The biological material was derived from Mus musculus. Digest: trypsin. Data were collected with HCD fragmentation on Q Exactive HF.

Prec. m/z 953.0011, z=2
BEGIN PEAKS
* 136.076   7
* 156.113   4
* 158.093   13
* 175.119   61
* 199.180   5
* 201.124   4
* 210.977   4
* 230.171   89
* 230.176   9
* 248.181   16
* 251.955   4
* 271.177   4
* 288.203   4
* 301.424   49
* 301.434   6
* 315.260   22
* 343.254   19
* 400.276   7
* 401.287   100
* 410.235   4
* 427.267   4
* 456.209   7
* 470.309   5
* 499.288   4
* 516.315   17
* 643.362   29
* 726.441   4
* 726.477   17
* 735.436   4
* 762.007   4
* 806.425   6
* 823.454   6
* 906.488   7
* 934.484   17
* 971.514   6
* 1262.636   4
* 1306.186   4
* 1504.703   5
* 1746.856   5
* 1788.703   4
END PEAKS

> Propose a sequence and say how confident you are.
#1 [+229.1629]-IGAGDYQPTEQDILR (0.99)

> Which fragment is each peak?
* 175.119 = y1
* 288.203 = y2
* 401.287 = y3
* 516.315 = y4
* 971.514 = y8
* 1262.636 = y10
* 343.254 = b1
* 400.276 = b2
* 643.362 = b5
* 806.425 = b6
* 934.484 = b7
* 1504.703 = b12
* 158.093 = y1-NH3
* 271.177 = y2-NH3
* 499.288 = y4-NH3
* 315.260 = a1
* 906.488 = a7
* 456.209 = int(QPTE)
* 136.076 = imm(Y)
* 230.171 = tag ion

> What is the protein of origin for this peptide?
Guanine nucleotide-binding protein G(o) subunit alpha (Gnao1, P18872), residues 163 to 177.